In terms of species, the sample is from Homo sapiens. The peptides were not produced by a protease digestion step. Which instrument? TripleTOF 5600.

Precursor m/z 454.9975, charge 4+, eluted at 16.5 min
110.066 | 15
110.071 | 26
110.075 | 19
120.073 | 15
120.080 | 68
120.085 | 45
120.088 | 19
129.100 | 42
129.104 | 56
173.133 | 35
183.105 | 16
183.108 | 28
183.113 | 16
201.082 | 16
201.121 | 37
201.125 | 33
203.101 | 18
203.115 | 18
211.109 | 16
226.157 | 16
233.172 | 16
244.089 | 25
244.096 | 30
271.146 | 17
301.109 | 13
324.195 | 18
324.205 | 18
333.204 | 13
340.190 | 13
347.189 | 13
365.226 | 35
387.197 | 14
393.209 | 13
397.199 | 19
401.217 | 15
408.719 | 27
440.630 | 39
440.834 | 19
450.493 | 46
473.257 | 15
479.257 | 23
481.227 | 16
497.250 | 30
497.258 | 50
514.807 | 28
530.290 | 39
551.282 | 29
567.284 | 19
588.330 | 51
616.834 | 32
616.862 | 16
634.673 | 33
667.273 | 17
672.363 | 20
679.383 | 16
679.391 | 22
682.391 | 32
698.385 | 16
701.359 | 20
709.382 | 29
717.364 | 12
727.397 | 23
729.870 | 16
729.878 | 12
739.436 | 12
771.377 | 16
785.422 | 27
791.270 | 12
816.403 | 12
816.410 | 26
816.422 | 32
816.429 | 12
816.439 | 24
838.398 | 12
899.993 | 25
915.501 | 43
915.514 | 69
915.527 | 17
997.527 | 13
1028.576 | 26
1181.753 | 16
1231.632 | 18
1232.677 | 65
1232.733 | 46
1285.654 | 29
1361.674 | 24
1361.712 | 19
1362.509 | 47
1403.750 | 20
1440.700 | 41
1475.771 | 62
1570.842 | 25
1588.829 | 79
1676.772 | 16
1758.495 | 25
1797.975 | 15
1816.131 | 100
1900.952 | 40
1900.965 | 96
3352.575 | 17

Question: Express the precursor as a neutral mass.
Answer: 1815.961 Da, the result of (m/z minus 1.00728) times 4.

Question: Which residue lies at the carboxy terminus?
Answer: Alanine, i.e. A.

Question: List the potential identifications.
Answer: {"EVLNEGFLVHKGFKEA": "very high"}

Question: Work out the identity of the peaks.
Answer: 347.189 y3, 551.282 y5, 679.383 y6, 340.190 y6 2+, 816.439 y7, 408.719 y7 2+, 915.501 y8, 1028.576 y9, 514.807 y9 2+, 588.330 y10 2+, 1232.677 y11, 616.834 y11 2+, 1361.712 y12, 1475.771 y13, 1588.829 y14, 530.290 y14 3+, 201.082 y2-H2O, 672.363 y12-H2O 2+, 729.870 y13-NH3 2+, 1570.842 y14-H2O, 211.109 b2-H2O, 324.195 b3-H2O, 567.284 b5-H2O, 771.377 b7-H2O, 727.397 b13-NH3 2+, 201.125 a2, 450.493 p-H2O 4+, 301.109 internal NEG, 365.226 internal VHK, 110.071 imm H, 120.080 imm F